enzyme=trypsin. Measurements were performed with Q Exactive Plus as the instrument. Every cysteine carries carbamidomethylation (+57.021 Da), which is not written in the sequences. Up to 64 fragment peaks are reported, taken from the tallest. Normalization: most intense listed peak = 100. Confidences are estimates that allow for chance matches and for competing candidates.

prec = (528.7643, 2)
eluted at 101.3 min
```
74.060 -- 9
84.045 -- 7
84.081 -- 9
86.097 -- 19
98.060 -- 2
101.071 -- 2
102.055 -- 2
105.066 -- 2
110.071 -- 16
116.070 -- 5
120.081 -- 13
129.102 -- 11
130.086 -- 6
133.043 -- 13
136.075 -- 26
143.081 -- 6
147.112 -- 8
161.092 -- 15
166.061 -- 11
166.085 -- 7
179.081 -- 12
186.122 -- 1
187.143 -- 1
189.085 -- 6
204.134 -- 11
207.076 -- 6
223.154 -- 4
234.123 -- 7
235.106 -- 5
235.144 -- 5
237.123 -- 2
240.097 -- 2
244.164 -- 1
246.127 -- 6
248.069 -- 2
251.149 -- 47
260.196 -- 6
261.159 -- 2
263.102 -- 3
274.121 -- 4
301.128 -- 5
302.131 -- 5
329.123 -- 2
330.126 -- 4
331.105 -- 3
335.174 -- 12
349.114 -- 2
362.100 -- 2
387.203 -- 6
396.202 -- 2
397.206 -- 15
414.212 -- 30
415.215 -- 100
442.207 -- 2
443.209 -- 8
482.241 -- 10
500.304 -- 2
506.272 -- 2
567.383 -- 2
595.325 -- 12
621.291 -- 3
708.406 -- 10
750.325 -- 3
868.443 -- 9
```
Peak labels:
  147.112 y(1)
  204.134 y(2)
  335.174 y(3)
  482.241 y(4)
  595.325 y(5)
  708.406 y(6)
  868.443 y(7)
  189.085 b(2)
  349.114 b(3)
  129.102 y(1)-H2O
  130.086 y(1)-NH3
  186.122 y(2)-H2O
  331.105 b(3)-H2O
  74.060 a(1)
  161.092 a(2)
  387.203 CLL internal
  84.081 imm K-NH3
  86.097 imm L/I
  120.081 imm F
  133.043 imm C(cam)
Sequences that fit:
1. TSCLLFMGK - 99%
Modified residues: only the fixed ones | Elemental formula: C46H77N11O13S2 | Precursor mass error: -0.3 ppm | Share of listed intensity explained: 32% | Bonds covered: 7 of 8 | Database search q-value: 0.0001 | Neutral mass: 1055.514 Da